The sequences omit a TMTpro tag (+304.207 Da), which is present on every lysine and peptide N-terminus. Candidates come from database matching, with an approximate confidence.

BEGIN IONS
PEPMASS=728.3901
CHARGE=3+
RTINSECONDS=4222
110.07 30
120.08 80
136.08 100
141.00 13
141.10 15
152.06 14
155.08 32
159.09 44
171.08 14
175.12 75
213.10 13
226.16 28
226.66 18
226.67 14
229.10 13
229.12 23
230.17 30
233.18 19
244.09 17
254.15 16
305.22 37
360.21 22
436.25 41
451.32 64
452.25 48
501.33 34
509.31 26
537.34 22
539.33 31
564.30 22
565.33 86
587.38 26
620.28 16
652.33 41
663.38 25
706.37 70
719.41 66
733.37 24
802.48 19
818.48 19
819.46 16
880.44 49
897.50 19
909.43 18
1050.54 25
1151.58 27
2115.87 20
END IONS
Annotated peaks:
175.12	y1 +R
620.28	y5
733.37	y6 +I
880.44	y7 +F
1050.54	y9 +GL
1151.58	y10 +T
452.25	b1 +M[Oxidation]
565.33	b2 +I
719.41	b4 +PG
818.48	b5 +V
501.33	b2-CH4SO
537.34	a2
254.15	int. PGV
120.08	Imm-F
305.22	intact tag
ID: M[Oxidation]IPGVVDTGLFINMAER
Reliability: 0.99
Other possibilities: -
Modifications: oxidation on M1 | Formula: C90[13C]7H160N22[15N]2O28S2 | Matched intensity: 41% | Residues whose order the peaks leave open: P3-G4, V6-D7, G9-L10, N13-E16

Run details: Biological source: Homo sapiens. Conditions of this sample: strain: LNCaP; material: nuclear lysate. Proteins were cut into peptides with trypsin. Instrument and fragmentation method: Orbitrap Exploris 480, HCD.